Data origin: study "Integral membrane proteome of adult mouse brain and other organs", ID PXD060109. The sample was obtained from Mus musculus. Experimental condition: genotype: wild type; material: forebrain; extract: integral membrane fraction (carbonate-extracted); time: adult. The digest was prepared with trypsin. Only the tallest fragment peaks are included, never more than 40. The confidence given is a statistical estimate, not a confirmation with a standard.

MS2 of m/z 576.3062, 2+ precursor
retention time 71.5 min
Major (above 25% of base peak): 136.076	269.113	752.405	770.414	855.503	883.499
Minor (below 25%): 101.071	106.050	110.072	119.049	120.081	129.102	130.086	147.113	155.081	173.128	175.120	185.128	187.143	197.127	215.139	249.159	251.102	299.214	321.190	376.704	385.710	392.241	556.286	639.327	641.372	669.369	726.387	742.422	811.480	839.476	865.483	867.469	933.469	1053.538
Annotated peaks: [(136.08, "imm Y"), (883.50, "b9+"), (770.41, "b8+"), (855.50, "a9+"), (752.41, "b8-H2O+"), (269.11, "y2+"), (669.37, "b7+"), (187.14, "internal IT-CO"), (251.10, "y2-H2O+"), (556.29, "b6+"), (742.42, "a8+"), (376.70, "b8-H2O++"), (385.71, "b8++"), (215.14, "internal IT"), (865.48, "b9-H2O+"), (641.37, "a7+"), (106.05, "y1+"), (197.13, "internal IT-H2O")]
Best candidate: GGGREVITIYS (confidence 0.99)
Modifications: none | Theoretical neutral mass: 1150.5982 Da | Error: -0.3 ppm | Share of listed intensity explained: 76% | Bonds covered: 5 of 10 | Measured neutral mass: 1150.598 Da